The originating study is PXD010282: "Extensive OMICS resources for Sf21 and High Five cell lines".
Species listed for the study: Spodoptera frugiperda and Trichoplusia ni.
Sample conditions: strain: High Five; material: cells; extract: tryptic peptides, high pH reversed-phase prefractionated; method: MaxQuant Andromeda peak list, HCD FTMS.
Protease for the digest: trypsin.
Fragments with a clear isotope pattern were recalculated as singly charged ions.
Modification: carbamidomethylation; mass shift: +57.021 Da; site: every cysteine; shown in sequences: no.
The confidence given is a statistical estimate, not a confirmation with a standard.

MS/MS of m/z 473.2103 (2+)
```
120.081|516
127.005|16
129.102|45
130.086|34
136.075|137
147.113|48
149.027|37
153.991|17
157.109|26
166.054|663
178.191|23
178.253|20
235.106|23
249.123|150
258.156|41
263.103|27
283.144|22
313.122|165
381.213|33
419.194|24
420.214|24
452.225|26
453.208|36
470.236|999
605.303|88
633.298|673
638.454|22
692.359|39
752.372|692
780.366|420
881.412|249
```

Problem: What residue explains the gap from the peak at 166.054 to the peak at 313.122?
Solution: The observed gap, 147.068, agrees with the residue mass of phenylalanine (F), 147.068.

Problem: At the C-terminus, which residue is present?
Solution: M, methionine.

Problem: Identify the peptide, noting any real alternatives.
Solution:
  RTPDYFM(+15.99) 98%

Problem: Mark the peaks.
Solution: 166.054: y1, 313.122: y2, 258.156: b2, 470.236: b4, 633.298: b5, 780.366: b6, 249.123: y2-CH4SO, 452.225: b4-H2O, 453.208: b4-NH3, 605.303: a5, 752.372: a6, 120.081: Imm-F, 136.075: Imm-Y

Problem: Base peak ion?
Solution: m/z 470.236 = b4; the first 4 residues (RTPD), charge 1+.

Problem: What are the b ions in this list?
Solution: b2, b4, b5 and b6.